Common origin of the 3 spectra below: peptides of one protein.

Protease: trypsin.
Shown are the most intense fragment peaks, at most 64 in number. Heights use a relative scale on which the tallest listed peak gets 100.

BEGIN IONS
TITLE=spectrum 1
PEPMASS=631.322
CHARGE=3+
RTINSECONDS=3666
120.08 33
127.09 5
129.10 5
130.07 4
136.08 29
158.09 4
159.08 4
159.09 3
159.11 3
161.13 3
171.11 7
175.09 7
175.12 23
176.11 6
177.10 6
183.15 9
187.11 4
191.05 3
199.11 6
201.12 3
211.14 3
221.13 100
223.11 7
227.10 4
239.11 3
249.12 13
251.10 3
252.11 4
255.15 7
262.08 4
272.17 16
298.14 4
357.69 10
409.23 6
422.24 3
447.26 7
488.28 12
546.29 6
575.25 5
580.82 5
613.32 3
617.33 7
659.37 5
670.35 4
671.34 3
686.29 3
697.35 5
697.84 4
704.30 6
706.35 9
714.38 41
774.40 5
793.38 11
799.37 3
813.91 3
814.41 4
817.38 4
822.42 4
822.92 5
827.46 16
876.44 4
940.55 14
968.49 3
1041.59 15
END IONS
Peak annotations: 221.13: a2, 714.38: y6, 120.08: Imm-F, 136.08: Imm-Y, 175.12: y1, 827.46: y7, 1041.59: y9, 940.55: y8, 249.12: b2, 488.28: y4, 357.69: y6++, 183.15: internal-LP-CO, 617.33: y5, 223.11: internal-SY-CO, 199.11: internal-PE-CO, 697.35: y6-NH3, 580.82: y10-H2O++, 822.92: y14++ isotope, 227.10: internal-PE, 822.42: y14++, 158.09: y1-NH3, 814.41: y14-NH3++ isotope, 298.14: internal-PEA, 252.11: internal-NH, 813.91: y14-NH3++, 251.10: internal-SY, 239.11: internal-HT, 211.14: internal-LP
Proposed peptide: TFSYTNHTILPEALER
ID confidence: 0.99

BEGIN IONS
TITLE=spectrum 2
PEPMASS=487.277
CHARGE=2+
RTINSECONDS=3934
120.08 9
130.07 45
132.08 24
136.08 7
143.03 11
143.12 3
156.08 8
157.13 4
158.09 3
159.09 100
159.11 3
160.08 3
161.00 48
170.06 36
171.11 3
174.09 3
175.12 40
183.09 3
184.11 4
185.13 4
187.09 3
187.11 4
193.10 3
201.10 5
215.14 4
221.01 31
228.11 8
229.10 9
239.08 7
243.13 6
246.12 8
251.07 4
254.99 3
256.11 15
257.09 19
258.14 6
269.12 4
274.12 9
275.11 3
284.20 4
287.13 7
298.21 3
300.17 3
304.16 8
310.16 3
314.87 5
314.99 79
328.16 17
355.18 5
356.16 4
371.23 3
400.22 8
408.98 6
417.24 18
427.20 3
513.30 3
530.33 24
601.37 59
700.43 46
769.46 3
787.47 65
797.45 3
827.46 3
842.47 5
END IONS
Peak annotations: 159.09: Imm-W, 787.47: y7, 601.37: y5, 700.43: y6, 175.12: y1, 530.33: y4, 417.24: y3, 256.11: b2-H2O, 274.12: b2, 400.22: y3-NH3, 246.12: a2, 304.16: y2, 287.13: y2-NH3, 243.13: internal-LE, 258.14: internal-SVA, 355.18: b3-H2O, 284.20: internal-VAL, 215.14: internal-LE-CO, 157.13: internal-AL-CO, 185.13: internal-AL, 187.11: internal-SV, 371.23: internal-SVAL, 171.11: internal-VA, 159.11: internal-SV-CO, 158.09: y1-NH3, 143.12: internal-VA-CO, 769.46: y7-H2O, 513.30: y4-NH3, 298.21: internal-ALL
Proposed peptide: WSVALLER
ID confidence: 0.99

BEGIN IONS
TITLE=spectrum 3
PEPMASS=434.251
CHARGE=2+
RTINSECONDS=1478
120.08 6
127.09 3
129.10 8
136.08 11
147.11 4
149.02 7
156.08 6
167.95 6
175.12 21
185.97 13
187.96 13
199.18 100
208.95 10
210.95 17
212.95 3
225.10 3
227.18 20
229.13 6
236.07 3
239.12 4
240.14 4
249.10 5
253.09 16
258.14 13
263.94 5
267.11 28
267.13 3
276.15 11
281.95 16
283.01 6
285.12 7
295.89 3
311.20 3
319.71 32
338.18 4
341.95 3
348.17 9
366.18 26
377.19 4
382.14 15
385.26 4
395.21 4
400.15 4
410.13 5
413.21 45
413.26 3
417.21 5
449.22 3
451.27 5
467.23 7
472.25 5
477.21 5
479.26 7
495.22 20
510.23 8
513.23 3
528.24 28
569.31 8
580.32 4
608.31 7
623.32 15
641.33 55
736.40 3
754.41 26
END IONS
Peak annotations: 199.18: a2, 641.33: y5, 413.21: y3, 528.24: y4, 267.11: internal-HE, 754.41: y6, 366.18: internal-IDH, 227.18: b2, 495.22: internal-IDHE, 253.09: internal-DH, 623.32: y5-H2O, 382.14: internal-DHE, 258.14: y2-H2O, 276.15: y2, 129.10: y1-H2O, 510.23: y4-H2O, 479.26: internal-LIDH, 249.10: internal-HE-H2O, 239.12: internal-HE-CO, 395.21: y3-H2O, 147.11: y1, 225.10: internal-DH-CO, 736.40: y6-H2O
Proposed peptide: LLIDHEK
ID confidence: 0.99

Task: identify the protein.
Alpha-1,4 glucan phosphorylase (PTSG_08531, F2UJY5, Salpingoeca rosetta).

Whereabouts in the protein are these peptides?
LLIDHEK (395-401), TFSYTNHTILPEALER (414-429), WSVALLER (430-437).

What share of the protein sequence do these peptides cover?
31 of 899 residues (3%).